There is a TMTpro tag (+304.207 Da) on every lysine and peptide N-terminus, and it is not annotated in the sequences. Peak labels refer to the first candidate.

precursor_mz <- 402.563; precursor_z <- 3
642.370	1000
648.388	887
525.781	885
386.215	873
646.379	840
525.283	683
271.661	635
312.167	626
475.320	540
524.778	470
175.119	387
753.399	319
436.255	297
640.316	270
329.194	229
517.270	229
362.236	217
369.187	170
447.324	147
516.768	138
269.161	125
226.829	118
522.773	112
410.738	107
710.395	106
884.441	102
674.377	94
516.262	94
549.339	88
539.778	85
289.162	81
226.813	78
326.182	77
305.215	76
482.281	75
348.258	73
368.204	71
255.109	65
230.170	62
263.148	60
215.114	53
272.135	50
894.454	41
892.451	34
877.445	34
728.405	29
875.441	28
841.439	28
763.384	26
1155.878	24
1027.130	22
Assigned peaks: 175.12 -> y1 | 215.11 -> y2-NH3 | 263.15 -> y5-NH3(2+) | 271.66 -> y5(2+) | 272.14 -> y3-NH3 | 289.16 -> y3 | 305.22 -> whole tag | 368.20 -> y4-H2O | 369.19 -> y4-NH3 | 386.22 -> y4 | 410.74 -> b4(2+) | 436.26 -> b1 | 549.34 -> b2 | 640.32 -> y6-NH3 | 753.40 -> y7-NH3
Plausible peptides:
1. MIDRPGGR (firm)
Mods: only the fixed ones
Calculated monoisotopic mass: 1204.6671 Da
Bonds covered: 6 of 7
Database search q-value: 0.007
Neutral mass: 1204.667 Da
Order not fixed by the main ion series: none

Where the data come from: The digesting enzyme was trypsin. MS instrument: Orbitrap Fusion Lumos.